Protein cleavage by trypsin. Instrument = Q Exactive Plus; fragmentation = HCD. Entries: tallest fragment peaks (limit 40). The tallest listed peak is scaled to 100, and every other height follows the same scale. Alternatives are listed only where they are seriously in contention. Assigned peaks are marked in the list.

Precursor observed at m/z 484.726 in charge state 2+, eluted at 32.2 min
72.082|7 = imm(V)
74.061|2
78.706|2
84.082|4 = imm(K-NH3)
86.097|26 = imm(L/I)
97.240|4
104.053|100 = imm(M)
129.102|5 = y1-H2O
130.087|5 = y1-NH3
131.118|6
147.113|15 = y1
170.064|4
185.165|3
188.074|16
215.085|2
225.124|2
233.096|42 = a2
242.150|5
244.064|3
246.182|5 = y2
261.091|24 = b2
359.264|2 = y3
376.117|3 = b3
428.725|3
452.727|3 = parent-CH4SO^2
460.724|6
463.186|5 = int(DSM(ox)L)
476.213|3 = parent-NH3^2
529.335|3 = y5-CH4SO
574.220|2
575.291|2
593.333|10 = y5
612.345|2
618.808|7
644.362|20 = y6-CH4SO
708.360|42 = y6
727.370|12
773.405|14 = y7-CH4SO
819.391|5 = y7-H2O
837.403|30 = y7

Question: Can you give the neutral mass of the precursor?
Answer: Applying (m/z − 1.00728) × 2 yields 967.437 Da.

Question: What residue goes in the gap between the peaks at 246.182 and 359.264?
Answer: The two peaks differ by 113.082; this matches leucine or isoleucine (L/I), residue mass 113.084.

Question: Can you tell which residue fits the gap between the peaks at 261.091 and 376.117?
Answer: That is a gap of 115.026, so it matches aspartate (D) (residue mass 115.027).

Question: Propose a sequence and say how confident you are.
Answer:
1. MEDSM(ox)LVK: confident

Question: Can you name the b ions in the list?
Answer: b2 and b3.